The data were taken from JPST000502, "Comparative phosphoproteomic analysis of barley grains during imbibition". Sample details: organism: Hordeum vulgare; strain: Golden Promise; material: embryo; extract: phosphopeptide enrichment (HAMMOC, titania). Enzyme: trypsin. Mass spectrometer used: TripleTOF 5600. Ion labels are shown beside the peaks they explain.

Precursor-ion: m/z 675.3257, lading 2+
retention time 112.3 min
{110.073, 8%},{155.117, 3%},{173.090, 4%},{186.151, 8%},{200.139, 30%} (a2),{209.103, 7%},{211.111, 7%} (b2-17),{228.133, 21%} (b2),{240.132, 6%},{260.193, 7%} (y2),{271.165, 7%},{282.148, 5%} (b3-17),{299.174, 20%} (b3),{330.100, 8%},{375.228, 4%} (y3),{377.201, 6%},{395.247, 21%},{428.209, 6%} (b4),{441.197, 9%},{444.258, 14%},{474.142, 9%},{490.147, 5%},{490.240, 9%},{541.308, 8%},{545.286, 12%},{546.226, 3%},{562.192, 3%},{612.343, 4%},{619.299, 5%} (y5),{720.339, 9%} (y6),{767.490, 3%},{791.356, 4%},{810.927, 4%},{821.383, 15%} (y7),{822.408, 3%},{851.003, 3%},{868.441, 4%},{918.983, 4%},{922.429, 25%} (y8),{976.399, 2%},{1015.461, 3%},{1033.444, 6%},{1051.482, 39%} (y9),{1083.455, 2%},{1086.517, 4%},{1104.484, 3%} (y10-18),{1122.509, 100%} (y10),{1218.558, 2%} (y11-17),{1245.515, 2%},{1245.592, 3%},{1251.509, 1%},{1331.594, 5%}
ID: NLAETTTEDDLK
Match probability: 99%
Not ruled out: nothing close
Calculated monoisotopic mass: 1348.6358 Da; Error: +0.8 ppm; Matched intensity: 59%; Bond coverage: 8 of 11; Neutral mass: 1348.637 Da; Stretches of unproven order: N1-L2, E8-D9, L11-K12